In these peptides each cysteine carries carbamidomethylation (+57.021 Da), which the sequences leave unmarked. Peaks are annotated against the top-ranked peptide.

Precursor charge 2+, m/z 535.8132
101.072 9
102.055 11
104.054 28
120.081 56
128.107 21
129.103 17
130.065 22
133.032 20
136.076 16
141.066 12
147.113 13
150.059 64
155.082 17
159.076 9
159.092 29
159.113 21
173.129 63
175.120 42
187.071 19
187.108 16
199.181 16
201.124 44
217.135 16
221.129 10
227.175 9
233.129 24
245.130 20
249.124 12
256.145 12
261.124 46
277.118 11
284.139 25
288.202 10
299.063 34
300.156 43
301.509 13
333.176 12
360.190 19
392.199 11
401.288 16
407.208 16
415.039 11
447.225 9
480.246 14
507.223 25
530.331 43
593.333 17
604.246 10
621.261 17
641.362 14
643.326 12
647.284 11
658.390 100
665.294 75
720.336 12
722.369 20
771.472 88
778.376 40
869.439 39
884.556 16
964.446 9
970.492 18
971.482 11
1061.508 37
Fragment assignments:
* 175.120 = y1 +R
* 288.202 = y2 +I
* 401.288 = y3 +L
* 530.331 = y4 +E
* 658.390 = y5 +Q
* 771.472 = y6 +L
* 884.556 = y7 +I
* 187.071 = b2 +AD
* 300.156 = b3 +I
* 641.362 = y5-NH3
* 159.076 = a2
* 101.072 = imm. Q
* 102.055 = imm. E
Top candidate: ADILQELIR [0.98]
Modifications: none | Formula: C47H83N13O15 | Calculated mass: 1069.6132 Da | Error: -1.2 ppm | Intensity explained: 27% | Bond coverage: 7 of 8 | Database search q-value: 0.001 | Protein: Ankyrin repeat and SOCS box protein 1 (ASB1, A0A8V0YK86) | Position in protein: 176-184 | Species: Gallus gallus
Probably co-isolated: VTFELFADK/2 at m/z 535.28, with y1 147.113, b2 201.124, y3 333.176, y4 480.246, y5 593.333, y6 722.369, y7 869.439, y8 970.492

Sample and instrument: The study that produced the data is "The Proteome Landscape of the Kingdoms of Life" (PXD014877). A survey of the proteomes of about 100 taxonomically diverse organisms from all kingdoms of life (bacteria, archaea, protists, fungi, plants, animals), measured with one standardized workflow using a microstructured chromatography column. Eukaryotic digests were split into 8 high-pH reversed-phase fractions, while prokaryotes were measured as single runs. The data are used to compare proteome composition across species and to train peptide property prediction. Sample conditions: organism: Gallus gallus; fraction: high-pH fraction 7. Peptides were produced with trypsin as the protease. Fragmentation by HCD; spectra measured on Q Exactive.